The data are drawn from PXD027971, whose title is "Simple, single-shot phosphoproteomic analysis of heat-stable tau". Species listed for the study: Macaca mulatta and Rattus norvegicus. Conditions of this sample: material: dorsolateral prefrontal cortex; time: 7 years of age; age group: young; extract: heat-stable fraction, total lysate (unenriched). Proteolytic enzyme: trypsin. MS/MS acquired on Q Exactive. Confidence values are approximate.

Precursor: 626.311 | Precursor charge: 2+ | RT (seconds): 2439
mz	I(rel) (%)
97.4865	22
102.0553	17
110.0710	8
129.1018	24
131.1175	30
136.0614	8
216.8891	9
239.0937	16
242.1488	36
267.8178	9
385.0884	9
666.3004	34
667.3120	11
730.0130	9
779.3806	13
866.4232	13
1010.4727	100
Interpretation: LQGSSLSSESTR - fairly confident
Modifications: none
Formula: C49H86N16O22
Theoretical neutral mass: 1250.6103 Da
Measured neutral mass: 1250.607 Da
Assigned peaks: {"1010.4727": "y10", "242.1488": "b2", "666.3004": "y6", "102.0553": "imm(E)", "866.4232": "y8", "779.3806": "y7"}